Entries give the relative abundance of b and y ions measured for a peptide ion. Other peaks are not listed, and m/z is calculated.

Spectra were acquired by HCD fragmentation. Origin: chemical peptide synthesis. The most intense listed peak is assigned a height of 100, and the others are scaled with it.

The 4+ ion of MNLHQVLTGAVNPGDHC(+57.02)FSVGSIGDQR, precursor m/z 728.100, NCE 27
175.119, 4 (y1)
246.091, 3 (b2)
294.659, 7 (y5^2)
303.178, 39 (y2)
338.175, 1 (y6^2)
362.184, 5 (b6^2)
366.685, 2 (y7^2)
416.220, 3 (y8^2)
418.204, 5 (y3)
418.726, 5 (b7^2)
469.250, 7 (b8^2)
475.226, 55 (y4)
496.234, 3 (b4)
497.761, 14 (b9^2)
533.279, 31 (b10^2)
544.579, 4 (y15^3)
582.813, 11 (b11^2)
588.310, 14 (y5)
624.292, 8 (b5)
639.835, 7 (b12^2)
675.342, 15 (y6)
681.815, 4 (y12^2)
693.656, 3 (b19^3)
723.361, 30 (b6)
732.363, 61 (y7)
767.839, 8 (y14^2)
812.391, 2 (b23^3)
816.365, 100 (y15^2)
831.432, 12 (y8)
836.445, 19 (b7)
873.387, 56 (y16^2)
918.464, 8 (y9)
922.921, 19 (y17^2)
922.930, 19 (b17^2)
937.492, 7 (b8)
958.439, 9 (y18^2)
986.950, 24 (y19^2)
994.514, 7 (b9)
996.464, 6 (b18^2)
1037.474, 22 (y20^2)
1039.980, 12 (b19^2)
1065.532, 37 (y10)
1065.551, 37 (b10)
1094.016, 3 (y21^2)
1118.025, 4 (b21^2)
1161.541, 4 (b22^2)
1164.619, 9 (b11)
1225.563, 4 (y11)
1278.662, 4 (b12)

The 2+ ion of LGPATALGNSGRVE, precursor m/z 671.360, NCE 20
148.060, 1 (y1)
171.113, 1 (b2)
247.129, 5 (y2)
268.166, 4 (b3)
339.203, 12 (b4)
403.230, 3 (y3)
440.250, 13 (b5)
460.251, 8 (y4)
511.287, 21 (b6)
547.283, 8 (y5)
548.299, 15 (b12^2)
586.307, 100 (y12^2)
597.833, 35 (b13^2)
614.818, 21 (y13^2)
624.372, 29 (b7)
661.326, 14 (y6)
681.393, 6 (b8)
718.348, 65 (y7)
795.436, 2 (b9)
831.432, 38 (y8)
882.468, 2 (b10)
902.469, 28 (y9)
939.489, 1 (b11)
1003.517, 19 (y10)
1074.554, 3 (y11)
1095.591, 3 (b12)
1171.607, 2 (y12)
1228.628, 1 (y13)

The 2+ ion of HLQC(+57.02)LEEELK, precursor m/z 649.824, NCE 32
147.113, 39 (y1)
251.150, 100 (b2)
260.197, 42 (y2)
326.665, 3 (b5^2)
379.209, 10 (b3)
389.239, 13 (y3)
455.708, 2 (b7^2)
518.282, 14 (y4)
520.229, 2 (b8^2)
524.753, 1 (y8^2)
539.240, 9 (b4)
581.295, 1 (y9^2)
647.325, 9 (y5)
652.324, 15 (b5)
760.409, 8 (y6)
781.366, 20 (b6)
910.409, 20 (b7)
920.439, 20 (y7)
1039.451, 39 (b8)
1048.498, 46 (y8)
1152.535, 10 (b9)
1161.582, 27 (y9)

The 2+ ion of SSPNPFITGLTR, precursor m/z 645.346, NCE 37
175.071, 2 (b2)
175.119, 6 (y1)
272.124, 1 (b3)
276.167, 3 (y2)
386.167, 1 (b4)
389.251, 2 (y3)
446.272, 11 (y4)
452.766, 12 (y8^2)
483.220, 1 (b5)
509.788, 1 (y9^2)
547.320, 33 (y5)
558.314, 1 (y10^2)
660.404, 28 (y6)
807.472, 18 (y7)
904.525, 100 (y8)
1018.568, 12 (y9)
1115.621, 6 (y10)

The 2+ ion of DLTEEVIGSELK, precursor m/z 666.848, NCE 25
147.113, 32 (y1)
229.118, 83 (b2)
260.197, 14 (y2)
330.166, 35 (b3)
459.209, 23 (b4)
476.271, 22 (y4)
533.293, 100 (y5)
552.793, 51 (y10^2)
588.251, 31 (b5)
646.377, 87 (y6)
687.320, 30 (b6)
745.445, 60 (y7)
800.404, 36 (b7)
857.425, 21 (b8)
874.488, 82 (y8)
1003.531, 54 (y9)
1104.578, 82 (y10)

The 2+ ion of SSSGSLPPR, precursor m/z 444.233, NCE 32
175.071, 19 (b2)
175.119, 60 (y1)
272.172, 10 (y2)
369.224, 100 (y3)
482.309, 21 (y4)
569.341, 21 (y5)
626.362, 42 (y6)
713.394, 64 (y7)
800.426, 4 (y8)

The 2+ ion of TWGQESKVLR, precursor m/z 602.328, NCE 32
175.119, 24 (y1)
288.134, 30 (b2)
288.203, 8 (y2)
345.156, 5 (b3)
387.271, 5 (y3)
430.253, 4 (y7^2)
458.764, 32 (y8^2)
473.214, 3 (b4)
515.366, 4 (y4)
551.804, 31 (y9^2)
689.289, 2 (b6)
731.441, 19 (y6)
859.500, 12 (y7)
916.521, 100 (y8)

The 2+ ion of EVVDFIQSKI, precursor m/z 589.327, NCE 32
132.102, 10 (y1)
229.118, 100 (b2)
260.197, 39 (y2)
328.187, 5 (b3)
347.229, 63 (y3)
368.224, 2 (y6^2)
443.214, 8 (b4)
475.287, 61 (y4)
588.372, 51 (y5)
590.282, 5 (b5)
735.440, 50 (y6)
850.467, 86 (y7)
949.535, 71 (y8)

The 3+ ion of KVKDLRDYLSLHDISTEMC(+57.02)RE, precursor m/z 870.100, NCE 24
148.060, 8 (y1)
304.162, 5 (y2)
428.256, 17 (b7^2)
471.293, 13 (b4)
566.330, 8 (b9^2)
595.233, 8 (y4)
609.846, 11 (b10^2)
639.266, 54 (y10^2)
666.388, 33 (b11^2)
695.808, 6 (y11^2)
734.917, 70 (b12^2)
739.324, 11 (y12^2)
792.431, 100 (b13^2)
825.323, 18 (y6)
848.973, 70 (b14^2)
855.505, 13 (b7)
877.398, 18 (y14^2)
892.489, 18 (b15^2)
912.355, 74 (y7)
1007.534, 7 (b17^2)
1025.439, 32 (y8)
1069.504, 24 (y17^2)
1127.017, 11 (y18^2)
1140.466, 41 (y9)
1191.065, 16 (y19^2)
1277.525, 10 (y10)
1331.768, 11 (b11)

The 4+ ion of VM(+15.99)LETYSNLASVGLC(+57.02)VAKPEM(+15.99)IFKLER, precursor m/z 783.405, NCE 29
175.119, 28 (y1)
247.111, 73 (b2)
360.195, 26 (b3)
489.238, 15 (b4)
546.290, 12 (y13^3)
583.984, 7 (y14^3)
589.816, 19 (y9^2)
590.285, 20 (b5)
602.992, 14 (y15^3)
636.014, 11 (y16^3)
665.025, 11 (y17^3)
688.704, 13 (y18^3)
689.382, 25 (y11^2)
738.916, 16 (y12^2)
753.349, 18 (b6)
764.413, 16 (y20^3)
793.424, 21 (y21^3)
818.931, 43 (y13^2)
875.473, 23 (y14^2)
881.461, 20 (y23^3)
903.984, 100 (y15^2)
924.475, 16 (y24^3)
953.518, 41 (y16^2)
997.034, 69 (y17^2)
1032.553, 80 (y18^2)
1178.624, 27 (y9)
1189.632, 17 (y21^2)

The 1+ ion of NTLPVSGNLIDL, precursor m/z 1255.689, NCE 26
216.098, 4 (b2)
329.182, 7 (b3)
360.213, 1 (y3)
426.235, 4 (b4)
525.303, 5 (b5)
612.335, 4 (b6)
644.361, 2 (y6)
669.357, 3 (b7)
731.393, 10 (y7)
783.400, 8 (b8)
830.462, 1 (y8)
896.484, 28 (b9)
927.515, 100 (y9)
1009.568, 13 (b10)
1040.599, 13 (y10)
1124.595, 6 (b11)
1141.646, 1 (y11)

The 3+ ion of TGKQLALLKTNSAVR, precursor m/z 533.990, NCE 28
159.076, 6 (b2)
175.119, 13 (y1)
274.187, 2 (y2)
287.171, 12 (b3)
300.179, 3 (b6^2)
324.177, 5 (y6^2)
345.224, 4 (y3)
356.721, 5 (b7^2)
388.225, 30 (y7^2)
413.263, 2 (b8^2)
415.230, 18 (b4)
432.257, 12 (y4)
444.767, 19 (y8^2)
477.311, 4 (b9^2)
501.309, 16 (y9^2)
527.835, 9 (b10^2)
528.314, 100 (b5)
536.827, 41 (y10^2)
546.299, 27 (y5)
584.856, 5 (b11^2)
593.369, 49 (y11^2)
599.351, 17 (b6)
647.347, 88 (y6)
657.399, 69 (y12^2)
663.891, 3 (b13^2)
712.435, 32 (b7)
713.425, 11 (b14^2)
721.446, 14 (y13^2)
749.957, 9 (y14^2)
775.442, 33 (y7)
825.519, 24 (b8)
888.526, 10 (y8)
953.614, 2 (b9)
1001.610, 2 (y9)

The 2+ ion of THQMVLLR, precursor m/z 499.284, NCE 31
175.119, 11 (y1)
239.114, 71 (b2)
288.203, 3 (y2)
367.172, 14 (b3)
380.231, 1 (y6^2)
401.287, 6 (y3)
448.760, 41 (y7^2)
498.213, 3 (b4)
500.355, 11 (y4)
597.281, 2 (b5)
631.396, 37 (y5)
710.365, 2 (b6)
759.455, 100 (y6)
823.449, 1 (b7)
896.513, 1 (y7)

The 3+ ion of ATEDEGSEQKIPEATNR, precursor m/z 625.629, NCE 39
173.092, 10 (b2)
175.119, 7 (y1)
344.175, 7 (y6^2)
390.210, 3 (y3)
461.247, 18 (y4)
590.289, 10 (y5)
665.341, 1 (y12^2)
687.342, 100 (y6)
787.376, 1 (y14^2)
800.426, 17 (y7)
928.521, 10 (y8)
1056.580, 4 (y9)
1185.622, 3 (y10)